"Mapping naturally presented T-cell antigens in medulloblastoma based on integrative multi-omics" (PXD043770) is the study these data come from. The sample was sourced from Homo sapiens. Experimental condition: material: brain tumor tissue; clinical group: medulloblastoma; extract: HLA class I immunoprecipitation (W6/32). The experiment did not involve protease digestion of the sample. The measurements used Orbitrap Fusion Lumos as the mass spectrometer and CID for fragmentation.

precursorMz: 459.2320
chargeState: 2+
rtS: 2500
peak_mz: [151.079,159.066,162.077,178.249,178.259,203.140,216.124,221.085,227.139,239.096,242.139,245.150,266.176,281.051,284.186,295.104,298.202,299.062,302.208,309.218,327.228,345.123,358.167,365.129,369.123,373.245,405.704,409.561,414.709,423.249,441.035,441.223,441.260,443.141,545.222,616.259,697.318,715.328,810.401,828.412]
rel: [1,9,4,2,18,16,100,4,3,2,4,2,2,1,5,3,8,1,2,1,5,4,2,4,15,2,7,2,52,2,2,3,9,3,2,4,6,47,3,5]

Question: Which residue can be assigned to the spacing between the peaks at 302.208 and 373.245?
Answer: Difference 71.037, in line with alanine (A) (residue mass 71.037).

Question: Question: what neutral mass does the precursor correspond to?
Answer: 916.449 Da, where the mass equals 2 times (m/z − 1.00728).

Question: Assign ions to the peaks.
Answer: b7 715.33, y2 203.14, b7-H2O 697.32, b8 828.41, b6 616.26, b8-H2O 810.40, y3 302.21, b5 545.22, y4 373.25

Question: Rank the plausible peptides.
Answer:
* ESAEQAVLA 99%

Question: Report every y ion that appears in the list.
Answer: y2, y3 and y4.

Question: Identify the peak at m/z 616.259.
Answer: The peak at m/z 616.259 belongs to b6, i.e. the first 6 residues (ESAEQA), charge 1+.

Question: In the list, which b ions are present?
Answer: b5, b6, b7 and b8.